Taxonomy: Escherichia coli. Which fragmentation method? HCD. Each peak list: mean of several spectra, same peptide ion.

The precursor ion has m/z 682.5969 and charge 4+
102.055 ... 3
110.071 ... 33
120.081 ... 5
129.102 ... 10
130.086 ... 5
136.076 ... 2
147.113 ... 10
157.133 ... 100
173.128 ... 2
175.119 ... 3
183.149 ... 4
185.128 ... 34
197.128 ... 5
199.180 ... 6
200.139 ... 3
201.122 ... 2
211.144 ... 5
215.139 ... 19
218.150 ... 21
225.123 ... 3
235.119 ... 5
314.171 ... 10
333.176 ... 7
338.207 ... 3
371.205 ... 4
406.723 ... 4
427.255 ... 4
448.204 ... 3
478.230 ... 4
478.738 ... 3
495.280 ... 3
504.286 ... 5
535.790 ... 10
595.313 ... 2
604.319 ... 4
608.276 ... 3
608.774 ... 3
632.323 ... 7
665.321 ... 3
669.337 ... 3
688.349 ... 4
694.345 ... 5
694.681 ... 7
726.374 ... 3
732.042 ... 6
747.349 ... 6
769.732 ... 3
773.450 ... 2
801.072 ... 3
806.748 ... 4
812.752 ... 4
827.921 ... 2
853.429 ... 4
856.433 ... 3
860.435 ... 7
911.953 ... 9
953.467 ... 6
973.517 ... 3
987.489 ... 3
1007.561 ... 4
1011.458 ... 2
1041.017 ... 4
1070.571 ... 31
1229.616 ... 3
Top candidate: AIELLGT(+43.01)M(+15.99)QGGYNIHPLIDALDDAK
Confidence: 99%
PTMs: carbamylation on T7 and oxidation on M8 | Molecular formula: C119H191N31O40S | Cleavages seen: 15 of 24
Matched peaks: 102.055 E immonium, 110.071 H immonium, 129.102 y1-H2O, 130.086 y1-NH3, 136.076 Y immonium, 147.113 y1, 157.133 a2, 183.149 internal-PL-CO, 185.128 b2, 200.139 y2-H2O, 201.122 y2-NH3, 211.144 internal-PL, 218.150 y2, 235.119 internal-HP, 314.171 b3, 333.176 y3, 427.255 b4, 448.204 y4, 535.790 y10 2+, 595.313 y11-H2O 2+, 604.319 y11 2+, 632.323 y6, 747.349 y7, 827.921 y15 2+, 856.433 y16 2+, 860.435 y8, 911.953 y17-NH3 2+, 973.517 y9, 1070.571 y10, 1229.616 b12-CH4SO